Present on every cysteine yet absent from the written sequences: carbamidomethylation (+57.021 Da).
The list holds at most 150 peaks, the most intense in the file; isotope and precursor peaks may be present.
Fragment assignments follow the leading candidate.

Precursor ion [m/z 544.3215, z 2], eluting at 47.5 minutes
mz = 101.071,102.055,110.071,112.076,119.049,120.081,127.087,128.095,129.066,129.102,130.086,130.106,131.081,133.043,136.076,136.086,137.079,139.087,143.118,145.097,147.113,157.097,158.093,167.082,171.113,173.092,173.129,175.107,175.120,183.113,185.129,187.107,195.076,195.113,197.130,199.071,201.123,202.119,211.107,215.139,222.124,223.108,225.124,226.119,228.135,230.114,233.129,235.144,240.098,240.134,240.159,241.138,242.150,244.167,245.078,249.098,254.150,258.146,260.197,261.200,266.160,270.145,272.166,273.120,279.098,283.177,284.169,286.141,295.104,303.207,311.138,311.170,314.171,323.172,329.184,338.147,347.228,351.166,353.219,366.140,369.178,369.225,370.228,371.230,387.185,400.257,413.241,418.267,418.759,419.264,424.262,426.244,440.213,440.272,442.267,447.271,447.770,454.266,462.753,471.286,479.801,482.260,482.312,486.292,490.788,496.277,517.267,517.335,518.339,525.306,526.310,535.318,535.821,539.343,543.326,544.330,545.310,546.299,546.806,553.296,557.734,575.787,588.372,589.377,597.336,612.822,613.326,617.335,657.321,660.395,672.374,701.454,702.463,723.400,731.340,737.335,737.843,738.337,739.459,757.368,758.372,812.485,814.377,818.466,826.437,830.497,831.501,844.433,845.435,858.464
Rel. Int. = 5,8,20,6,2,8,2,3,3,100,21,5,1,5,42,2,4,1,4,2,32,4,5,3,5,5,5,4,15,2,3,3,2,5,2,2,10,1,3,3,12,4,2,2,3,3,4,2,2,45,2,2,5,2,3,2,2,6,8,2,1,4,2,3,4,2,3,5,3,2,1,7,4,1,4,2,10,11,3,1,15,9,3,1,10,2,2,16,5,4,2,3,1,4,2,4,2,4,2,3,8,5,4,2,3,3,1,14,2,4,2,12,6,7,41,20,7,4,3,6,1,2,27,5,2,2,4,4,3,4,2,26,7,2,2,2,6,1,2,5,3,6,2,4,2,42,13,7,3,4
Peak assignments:
y1 +K	147.11
y2 +I	260.20
y3 +S	347.23
y4 +A	418.27
y5 +V	517.34
y6 +A	588.37
y7 +L	701.45
y8 +E	830.50
y9^2+ +K	479.80
b2 +EK	258.15
b3 +E	387.19
y1-18	129.10
y1-17	130.09
y4-18	400.26
y8-18	812.49
y9-17^2+	471.29
b2-18	240.13
b3-18	369.18
b4-18	482.26
b5-18	553.30
b7-18	723.40
b9-17^2+	462.75
a1	102.06
parent-18^2+	535.32
internal AV-28	143.12
internal AV	171.11
internal SI-28	173.13
internal SI-18	183.11
internal LA	185.13
internal SI	201.12
internal AVA	242.15
internal ELA	314.17
internal AVAS	329.18
internal KEL-18	353.22
internal KEL	371.23
internal ELAV	413.24
internal KELA	442.27
y1-18 isotope	130.11
b2-18 isotope	241.14
y2 isotope	261.20
y5 isotope	518.34
parent-18^2+ isotope	535.82
y6 isotope	589.38
y7 isotope	702.46
y8 isotope	831.50
Ranked matches: {"EKELAVASIK": "high"}
Calculated monoisotopic mass: 1086.6285 Da | Precursor error: -0.0 ppm | Explained intensity: 53% | Bonds covered: 9 of 9 | Taxon: Homo sapiens | Stretches of unproven order: none

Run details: Sample from Homo sapiens. Sample conditions: material: ejaculated spermatozoa. Proteolysis was carried out with trypsin. Fragmentation technique: HCD.